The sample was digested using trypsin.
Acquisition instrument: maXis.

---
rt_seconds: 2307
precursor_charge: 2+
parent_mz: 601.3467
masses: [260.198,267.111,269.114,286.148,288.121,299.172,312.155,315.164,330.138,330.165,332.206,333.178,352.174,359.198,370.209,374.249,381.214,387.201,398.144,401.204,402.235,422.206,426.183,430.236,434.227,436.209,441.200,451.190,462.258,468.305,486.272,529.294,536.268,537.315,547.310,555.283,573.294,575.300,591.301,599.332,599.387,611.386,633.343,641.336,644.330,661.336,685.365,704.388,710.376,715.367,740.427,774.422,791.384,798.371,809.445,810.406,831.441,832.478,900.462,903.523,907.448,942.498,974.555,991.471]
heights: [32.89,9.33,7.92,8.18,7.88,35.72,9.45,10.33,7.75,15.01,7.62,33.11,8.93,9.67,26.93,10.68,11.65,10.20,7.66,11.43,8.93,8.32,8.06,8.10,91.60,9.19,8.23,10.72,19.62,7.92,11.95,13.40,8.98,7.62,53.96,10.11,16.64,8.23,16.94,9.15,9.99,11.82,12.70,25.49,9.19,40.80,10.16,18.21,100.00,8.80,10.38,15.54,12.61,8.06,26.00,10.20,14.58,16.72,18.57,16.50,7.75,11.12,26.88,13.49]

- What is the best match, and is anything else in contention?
  NLAAKLESDLK [99%]

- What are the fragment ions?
  260.198	y_2
299.172	b_3
312.155	internal LES-H2O
330.165	internal LES
370.209	b_4
462.258	y_4
573.294	y_5-H2O
591.301	y_5
611.386	b_6
704.388	y_6
740.427	b_7
809.445	b_8-H2O
832.478	y_7
903.523	y_8
942.498	b_9
974.555	y_9